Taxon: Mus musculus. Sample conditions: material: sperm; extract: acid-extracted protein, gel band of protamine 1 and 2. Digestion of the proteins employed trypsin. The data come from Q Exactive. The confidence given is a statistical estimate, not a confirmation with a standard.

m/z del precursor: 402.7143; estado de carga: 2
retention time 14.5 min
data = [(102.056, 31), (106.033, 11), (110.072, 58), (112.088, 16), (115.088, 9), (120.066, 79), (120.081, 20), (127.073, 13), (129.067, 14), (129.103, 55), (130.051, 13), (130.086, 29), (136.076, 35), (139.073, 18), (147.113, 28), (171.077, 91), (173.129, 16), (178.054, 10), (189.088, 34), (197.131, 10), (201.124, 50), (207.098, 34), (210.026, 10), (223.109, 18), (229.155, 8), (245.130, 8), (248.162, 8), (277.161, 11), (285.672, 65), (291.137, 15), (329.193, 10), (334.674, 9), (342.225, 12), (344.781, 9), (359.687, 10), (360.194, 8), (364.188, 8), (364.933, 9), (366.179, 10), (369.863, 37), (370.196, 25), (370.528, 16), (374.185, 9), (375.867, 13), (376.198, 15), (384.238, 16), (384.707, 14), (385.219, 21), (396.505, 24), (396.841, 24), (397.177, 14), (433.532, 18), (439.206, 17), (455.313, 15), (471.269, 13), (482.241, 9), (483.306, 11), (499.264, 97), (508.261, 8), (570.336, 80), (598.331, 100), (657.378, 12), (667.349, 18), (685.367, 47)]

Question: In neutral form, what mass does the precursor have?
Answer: Multiplying (m/z − 1.00728) by 2 gives a neutral mass of 803.414 Da.

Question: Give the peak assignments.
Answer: y1 +T at 120.066, y2 +S at 207.098, b3 +DLR at 385.219, b4 +N at 499.264, b5 +V at 598.331, b6 +S at 685.367, y1-H2O at 102.056, y2-H2O at 189.088, b4-NH3 at 482.241, b6-H2O at 667.349, b6-NH3++ at 334.674, a2 at 201.124, a4 at 471.269, a5 at 570.336, internal-LRN at 384.238, internal-LRNV at 483.306, imm. R-NH3 at 112.088

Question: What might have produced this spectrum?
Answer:
- DLRNVST | fairly high

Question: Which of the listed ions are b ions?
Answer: b3, b4, b5 and b6.

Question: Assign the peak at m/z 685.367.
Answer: For m/z 685.367, the assignment is b6: the first 6 residues (DLRNVS), charge 1+.

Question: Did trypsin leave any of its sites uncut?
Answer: missed=1; after R3.